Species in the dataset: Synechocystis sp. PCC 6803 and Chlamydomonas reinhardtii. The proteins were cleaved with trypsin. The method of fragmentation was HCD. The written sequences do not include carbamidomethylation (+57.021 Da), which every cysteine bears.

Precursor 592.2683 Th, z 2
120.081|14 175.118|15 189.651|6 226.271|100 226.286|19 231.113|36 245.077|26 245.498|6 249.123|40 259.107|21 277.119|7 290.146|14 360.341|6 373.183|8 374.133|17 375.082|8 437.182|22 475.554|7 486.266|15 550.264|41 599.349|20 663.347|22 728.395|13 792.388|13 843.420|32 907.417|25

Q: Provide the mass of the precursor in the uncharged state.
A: 1182.522 Da [(m/z − 1.00728) × 2].

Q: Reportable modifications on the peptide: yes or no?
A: Modified: yes (oxidation on M7).

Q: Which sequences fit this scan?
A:
  EFDELLM[Oxidation]DR - 0.99

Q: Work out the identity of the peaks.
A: [(550.264, "y4"), (249.123, "a2"), (843.420, "y7-CH4SO"), (245.077, "internal-DE"), (907.417, "y7"), (437.182, "y3"), (663.347, "y5"), (259.107, "b2-H2O"), (599.349, "y5-CH4SO"), (374.133, "b3-H2O"), (175.118, "y1"), (486.266, "y4-CH4SO"), (290.146, "y2"), (120.081, "F immonium"), (728.395, "y6-CH4SO"), (792.388, "y6"), (373.183, "y3-CH4SO"), (277.119, "b2")]

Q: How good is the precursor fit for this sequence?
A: m/z (calc) = 592.2686; error = -0.5 ppm.

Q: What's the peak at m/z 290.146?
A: m/z 290.146 is assigned as y2, that is, the last 2 residues (DR), charge 1+.

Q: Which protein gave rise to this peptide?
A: Uncharacterized protein (CHLRE_07g355900v5, A0A2K3DLM0, Chlamydomonas reinhardtii), residues 297 to 305.